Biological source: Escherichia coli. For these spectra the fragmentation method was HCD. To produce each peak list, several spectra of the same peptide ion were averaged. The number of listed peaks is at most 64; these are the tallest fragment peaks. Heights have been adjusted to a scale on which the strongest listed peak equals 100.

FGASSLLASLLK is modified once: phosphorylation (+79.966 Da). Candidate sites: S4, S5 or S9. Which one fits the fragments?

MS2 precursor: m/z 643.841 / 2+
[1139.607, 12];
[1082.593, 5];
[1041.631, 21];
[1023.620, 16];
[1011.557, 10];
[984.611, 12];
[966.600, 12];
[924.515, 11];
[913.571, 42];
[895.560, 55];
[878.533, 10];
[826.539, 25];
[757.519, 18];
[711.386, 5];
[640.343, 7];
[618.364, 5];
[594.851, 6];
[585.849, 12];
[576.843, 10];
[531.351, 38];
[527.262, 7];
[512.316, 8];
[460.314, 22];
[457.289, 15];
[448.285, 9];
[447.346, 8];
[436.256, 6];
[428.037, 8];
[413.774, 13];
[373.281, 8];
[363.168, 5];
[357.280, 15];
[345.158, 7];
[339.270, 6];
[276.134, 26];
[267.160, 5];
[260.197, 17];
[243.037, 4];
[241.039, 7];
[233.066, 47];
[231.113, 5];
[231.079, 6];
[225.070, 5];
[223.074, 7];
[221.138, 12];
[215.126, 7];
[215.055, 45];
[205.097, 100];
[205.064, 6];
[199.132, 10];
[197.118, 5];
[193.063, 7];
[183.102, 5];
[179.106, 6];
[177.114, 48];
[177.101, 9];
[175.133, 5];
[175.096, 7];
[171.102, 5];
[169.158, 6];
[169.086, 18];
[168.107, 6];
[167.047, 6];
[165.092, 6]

Ion evidence (b(4) at 363.168 and y(8) at 924.515) fits S5, not S4. y(4) at 460.314, y(5) at 531.351 and y(7) at 757.519 can be explained by S5 but not by S9. Site: S5. Peptide: FGASS[Phospho]LLASLLK.

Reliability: 0.99
Annotation:
* 177.101 = a(2)
* 205.097 = b(2)
* 260.197 = y(2)
* 276.134 = b(3)
* 345.158 = b(4)-H2O
* 363.168 = b(4)
* 373.281 = y(3)
* 413.774 = y(8)-H3PO4 2+
* 457.289 = y(9)-H3PO4 2+
* 460.314 = y(4)
* 531.351 = y(5)
* 594.851 = precursor-H3PO4 2+
* 757.519 = y(7)
* 826.539 = y(8)-H3PO4
* 913.571 = y(9)-H3PO4
* 924.515 = y(8)
* 984.611 = y(10)-H3PO4
* 1011.557 = y(9)
* 1041.631 = y(11)-H3PO4
* 1082.593 = y(10)
* 1139.607 = y(11)